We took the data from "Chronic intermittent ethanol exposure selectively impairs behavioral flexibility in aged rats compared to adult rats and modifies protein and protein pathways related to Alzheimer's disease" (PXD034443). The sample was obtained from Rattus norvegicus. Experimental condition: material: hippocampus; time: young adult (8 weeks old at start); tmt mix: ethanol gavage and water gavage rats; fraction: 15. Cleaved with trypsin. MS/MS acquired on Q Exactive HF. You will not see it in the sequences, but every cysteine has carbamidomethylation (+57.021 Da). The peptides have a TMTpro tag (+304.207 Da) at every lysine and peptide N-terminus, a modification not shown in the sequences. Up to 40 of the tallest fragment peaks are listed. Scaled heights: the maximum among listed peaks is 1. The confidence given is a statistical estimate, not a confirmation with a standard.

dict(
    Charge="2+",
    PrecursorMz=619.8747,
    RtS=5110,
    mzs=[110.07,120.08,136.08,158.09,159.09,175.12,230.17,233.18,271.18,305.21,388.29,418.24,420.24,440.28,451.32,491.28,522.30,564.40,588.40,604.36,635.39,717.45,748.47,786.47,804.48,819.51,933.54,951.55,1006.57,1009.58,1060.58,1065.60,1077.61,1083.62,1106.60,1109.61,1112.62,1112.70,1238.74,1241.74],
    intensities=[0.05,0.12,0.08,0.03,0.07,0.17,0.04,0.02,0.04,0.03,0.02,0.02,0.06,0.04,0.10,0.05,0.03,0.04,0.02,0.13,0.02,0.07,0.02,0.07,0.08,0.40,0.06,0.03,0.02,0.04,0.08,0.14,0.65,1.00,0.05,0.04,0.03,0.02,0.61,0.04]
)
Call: DALISFLR
Match confidence: near certain
Mods: only the fixed ones
Formula: C51[13C]7H96N12[15N]2O15
Calculated mass: 1237.7355 Da
Intensity explained: 44%
Bond coverage: 7 of 7
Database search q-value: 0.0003
Precursor neutral mass: 1237.735 Da
Residues the ladder does not order: none
Fragment annotation: 120.08: immonium F, 158.09: y1-NH3, 175.12: y1, 271.18: y2-NH3, 305.21: tag ion, 418.24: y3-NH3, 420.24: b1, 491.28: b2, 522.30: y4, 604.36: b3, 635.39: y5, 717.45: b4, 748.47: y6, 786.47: b5-H2O, 804.48: b5, 819.51: y7, 933.54: b6-H2O, 951.55: b6, 1238.74: precursor